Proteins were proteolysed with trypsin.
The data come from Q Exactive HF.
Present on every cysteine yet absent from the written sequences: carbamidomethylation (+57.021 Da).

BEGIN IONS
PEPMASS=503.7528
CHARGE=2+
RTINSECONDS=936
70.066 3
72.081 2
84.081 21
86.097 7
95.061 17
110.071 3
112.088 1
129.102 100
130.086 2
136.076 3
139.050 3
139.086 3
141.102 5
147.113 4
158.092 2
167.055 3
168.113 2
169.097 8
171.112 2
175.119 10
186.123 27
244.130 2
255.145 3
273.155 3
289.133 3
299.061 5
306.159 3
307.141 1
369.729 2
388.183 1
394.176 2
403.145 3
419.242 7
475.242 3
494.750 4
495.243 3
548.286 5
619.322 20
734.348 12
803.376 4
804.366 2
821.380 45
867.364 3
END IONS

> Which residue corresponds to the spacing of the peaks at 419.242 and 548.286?
Difference 129.044, in line with glutamate (E) (residue mass 129.043).

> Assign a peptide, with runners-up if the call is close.
GKSDAEIMR
Posterior probability: 99%

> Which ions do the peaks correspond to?
m/z 175.119: y(1)
m/z 306.159: y(2)
m/z 419.242: y(3)
m/z 548.286: y(4)
m/z 619.322: y(5)
m/z 734.348: y(6)
m/z 821.380: y(7)
m/z 475.242: y(8)(2+)
m/z 186.123: b(2)
m/z 273.155: b(3)
m/z 388.183: b(4)
m/z 158.092: y(1)-17
m/z 289.133: y(2)-17
m/z 803.376: y(7)-18
m/z 168.113: b(2)-18
m/z 169.097: b(2)-17
m/z 255.145: b(3)-18
m/z 494.750: parent-18(2+)
m/z 495.243: parent-17(2+)
m/z 403.145: internal SDAE
m/z 84.081: K-17 immonium
m/z 86.097: L/I immonium
m/z 112.088: R-17 immonium

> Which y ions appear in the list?
y1, y2, y3, y4, y5, y6, y7 and y8.

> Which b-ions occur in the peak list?
b2, b3 and b4.